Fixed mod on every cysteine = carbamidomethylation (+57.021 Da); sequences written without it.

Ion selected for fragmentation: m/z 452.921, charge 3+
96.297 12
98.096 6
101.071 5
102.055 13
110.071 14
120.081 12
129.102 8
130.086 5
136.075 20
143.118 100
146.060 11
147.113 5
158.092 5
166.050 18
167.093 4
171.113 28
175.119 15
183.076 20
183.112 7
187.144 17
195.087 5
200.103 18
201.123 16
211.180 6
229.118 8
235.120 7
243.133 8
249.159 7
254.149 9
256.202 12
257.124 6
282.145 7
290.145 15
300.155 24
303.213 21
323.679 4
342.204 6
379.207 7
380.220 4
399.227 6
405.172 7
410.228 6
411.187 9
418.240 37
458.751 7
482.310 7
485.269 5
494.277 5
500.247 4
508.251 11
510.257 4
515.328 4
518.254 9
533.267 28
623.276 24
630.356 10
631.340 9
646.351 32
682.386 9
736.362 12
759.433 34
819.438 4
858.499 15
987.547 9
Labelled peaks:
418.240 y3
759.433 y6
646.351 y5
533.267 y4
300.155 GIE internal
303.213 y2
183.076 b2-NH3
200.103 b2
858.499 y7
102.055 immonium E
987.547 y8
129.102 y1-H2O
282.145 GIE-H2O internal
257.124 b3
342.204 IEV internal
101.071 immonium Q
485.269 y8-H2O 2+
147.113 y1
494.277 y8 2+
130.086 y1-NH3
323.679 y5 2+
380.220 y6 2+
500.247 LDDR internal
Call: AQGIEVLLDDRK (prob. 0.99)
PTMs: none; Chemical formula: C58H101N17O20; Calculated mass: 1355.7409 Da; Explained intensity: 38%; From protein: Proline--tRNA ligase (proS, Q8X8W2); Position in protein: 502-513; Taxon: Escherichia coli; Neutral mass: 1355.741 Da; Order not fixed by the main ion series: A1-Q2

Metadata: The analysed material came from Escherichia coli. The proteins underwent trypsin digestion. Instrument = Q Exactive; fragmentation = HCD.